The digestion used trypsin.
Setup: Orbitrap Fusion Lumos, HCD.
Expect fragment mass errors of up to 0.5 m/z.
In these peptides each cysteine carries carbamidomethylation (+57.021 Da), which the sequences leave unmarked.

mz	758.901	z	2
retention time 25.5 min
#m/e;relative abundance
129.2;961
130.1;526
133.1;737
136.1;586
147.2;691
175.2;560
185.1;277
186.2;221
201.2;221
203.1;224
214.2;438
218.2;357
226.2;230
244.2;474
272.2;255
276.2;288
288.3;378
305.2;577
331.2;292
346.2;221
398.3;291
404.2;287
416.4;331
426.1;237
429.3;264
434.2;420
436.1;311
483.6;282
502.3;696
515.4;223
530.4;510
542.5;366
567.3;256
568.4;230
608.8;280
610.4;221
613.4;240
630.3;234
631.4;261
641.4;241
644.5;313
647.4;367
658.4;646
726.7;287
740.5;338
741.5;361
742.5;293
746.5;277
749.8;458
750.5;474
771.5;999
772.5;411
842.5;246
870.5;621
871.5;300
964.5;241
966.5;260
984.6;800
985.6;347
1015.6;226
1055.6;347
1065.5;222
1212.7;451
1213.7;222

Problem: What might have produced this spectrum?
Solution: RTEDGVIVNVESAK (prob. 0.99)

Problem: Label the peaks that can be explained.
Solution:
mz,ion
771.5,b7
129.2,a1
984.6,b9
502.3,b4
147.2,y1
658.4,b6
870.5,b8
305.2,y3
749.8,prec-H2O++
1212.7,b11
434.2,y4
772.5,b7 isotope
647.4,y6
542.5,b10++
218.2,y2
985.6,b9 isotope
871.5,b8 isotope
746.5,y7
966.5,b9-H2O
842.5,y8-NH3 or a8
641.4,b6-NH3
1015.6,y10
515.4,y5-H2O
1065.5,b10-H2O
1213.7,b11 isotope
201.2,y2-NH3

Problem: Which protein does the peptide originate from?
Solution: Dihydrolipoyl dehydrogenase (A0A913XU62), residues 285 to 298.

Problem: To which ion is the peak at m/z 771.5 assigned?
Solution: The ion b7 accounts for m/z 771.5: the first 7 residues (RTEDGVI), charge 1+.